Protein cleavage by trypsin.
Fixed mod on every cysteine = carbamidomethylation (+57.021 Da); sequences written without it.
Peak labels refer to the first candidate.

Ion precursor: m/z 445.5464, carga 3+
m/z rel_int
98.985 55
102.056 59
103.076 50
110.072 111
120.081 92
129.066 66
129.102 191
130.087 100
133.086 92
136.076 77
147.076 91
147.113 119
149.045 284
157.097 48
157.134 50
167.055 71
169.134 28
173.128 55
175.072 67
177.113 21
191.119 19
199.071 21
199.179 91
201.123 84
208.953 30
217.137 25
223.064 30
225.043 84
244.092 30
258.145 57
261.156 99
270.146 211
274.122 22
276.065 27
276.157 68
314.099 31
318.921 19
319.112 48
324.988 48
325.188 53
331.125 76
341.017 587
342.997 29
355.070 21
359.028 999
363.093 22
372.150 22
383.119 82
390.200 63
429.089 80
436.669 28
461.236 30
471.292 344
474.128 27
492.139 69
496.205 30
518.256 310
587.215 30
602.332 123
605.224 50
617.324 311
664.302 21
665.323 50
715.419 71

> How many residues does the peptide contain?
12 residues in total.

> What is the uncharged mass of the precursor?
That works out to 1333.617 Da: (m/z − 1.00728) × 3.

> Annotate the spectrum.
y(1) 147.113
y(2) 276.157
y(3) 390.200
y(4) 461.236
y(5) 518.256
y(6) 617.324
b(4) 492.139
b(5) 605.224
y(1)-H2O 129.102
y(1)-NH3 130.087
y(2)-H2O 258.145
b(2)-H2O 199.071
b(3)-H2O 314.099
b(4)-H2O 474.128
b(5)-H2O 587.215
a(1) 102.056
internal-GANE 372.150

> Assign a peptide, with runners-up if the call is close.
ESDCLIVGANEK 0.99

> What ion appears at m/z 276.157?
The signal at m/z 276.157 corresponds to y(2), namely the last 2 residues (EK), charge 1+.